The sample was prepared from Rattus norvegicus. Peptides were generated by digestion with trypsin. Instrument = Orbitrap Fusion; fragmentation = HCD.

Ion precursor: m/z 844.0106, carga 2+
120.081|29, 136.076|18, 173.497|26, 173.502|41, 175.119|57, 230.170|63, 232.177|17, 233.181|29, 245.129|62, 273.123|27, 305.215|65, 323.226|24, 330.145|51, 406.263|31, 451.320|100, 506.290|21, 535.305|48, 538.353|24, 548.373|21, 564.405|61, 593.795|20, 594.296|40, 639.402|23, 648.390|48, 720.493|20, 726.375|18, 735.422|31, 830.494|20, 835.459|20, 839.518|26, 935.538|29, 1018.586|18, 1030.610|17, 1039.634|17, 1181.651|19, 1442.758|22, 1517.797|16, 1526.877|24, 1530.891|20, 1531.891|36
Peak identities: 451.320 is y1, 538.353 is y2, 639.402 is y3, 839.518 is y5, 1039.634 is y7, 406.263 is b1, 535.305 is b2, 648.390 is b3, 735.422 is b4, 935.538 is b6, 830.494 is b5-H2O, 1030.610 is b7-H2O, 305.215 is whole tag
Sequence: (tmtpro)-TEISLSLTSK(tmtpro)
How sure: 0.99
Next best: nothing close
Intensity explained: 37%; Backbone bonds with an ion: 9 of 9; Taxon: Rattus norvegicus; Neutral mass: 1686.007 Da; Stretches of unproven order: none